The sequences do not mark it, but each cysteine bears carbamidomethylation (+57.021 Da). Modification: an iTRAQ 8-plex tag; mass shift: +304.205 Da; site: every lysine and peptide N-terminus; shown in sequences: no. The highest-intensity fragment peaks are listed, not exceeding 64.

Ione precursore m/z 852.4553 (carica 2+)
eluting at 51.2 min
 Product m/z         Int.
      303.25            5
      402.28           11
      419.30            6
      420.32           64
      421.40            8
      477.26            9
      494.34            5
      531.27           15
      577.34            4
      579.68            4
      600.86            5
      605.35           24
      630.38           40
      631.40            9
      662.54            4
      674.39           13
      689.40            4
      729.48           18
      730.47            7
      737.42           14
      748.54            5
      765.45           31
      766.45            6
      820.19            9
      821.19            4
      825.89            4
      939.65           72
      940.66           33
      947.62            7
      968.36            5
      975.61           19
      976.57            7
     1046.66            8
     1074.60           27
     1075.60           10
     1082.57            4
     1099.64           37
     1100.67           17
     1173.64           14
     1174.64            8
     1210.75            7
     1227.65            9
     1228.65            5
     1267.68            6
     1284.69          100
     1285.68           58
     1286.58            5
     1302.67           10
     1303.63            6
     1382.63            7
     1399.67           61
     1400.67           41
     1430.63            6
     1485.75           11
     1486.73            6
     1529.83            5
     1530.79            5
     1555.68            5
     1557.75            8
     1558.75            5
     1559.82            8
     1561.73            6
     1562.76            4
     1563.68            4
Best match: DGQCPLVVEQVR, 99%
Modified residues: only the fixed ones; Elemental formula: C65[13C]7H122N21[15N]O23S; Calculated monoisotopic mass: 1702.8979 Da; Precursor error: -1.1 ppm; Explained intensity: 75%; Bond coverage: 10 of 11; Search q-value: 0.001; Measured neutral mass: 1702.896 Da
Explained peaks: 402.28: y3 | 420.32: b1 | 421.40: b1 M+1 | 477.26: b2 | 531.27: y4 | 577.34: a3 | 605.35: b3 | 630.38: y5 | 631.40: y5 M+1 | 729.48: y6 | 730.47: y6 M+1 | 737.42: a4 | 765.45: b4 | 766.45: b4 M+1 | 939.65: y8 | 940.66: y8 M+1 | 947.62: a6 | 975.61: b6 | 976.57: b6 M+1 | 1046.66: a7 | 1074.60: b7 | 1075.60: b7 M+1 | 1082.57: y9-NH3 | 1099.64: y9 | 1100.67: y9 M+1 | 1173.64: b8 | 1174.64: b8 M+1 | 1210.75: y10-NH3 | 1227.65: y10 | 1228.65: y10 M+1 | 1267.68: y11-NH3 | 1284.69: y11 | 1285.68: y11 M+1 | 1302.67: b9 | 1303.63: b9 M+1 | 1430.63: b10 | 1529.83: b11 | 1530.79: b11 M+1

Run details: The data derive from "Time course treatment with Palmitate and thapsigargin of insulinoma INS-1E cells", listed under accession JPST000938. Organism: Rattus rattus. Recorded for this sample: material: INS-1E insulinoma cells; strain: INS-1E. The digestion used trypsin. The instrument in this experiment was LTQ Orbitrap Velos; ions were fragmented by CID. MS2 resolution: low (0.5 m/z tolerance).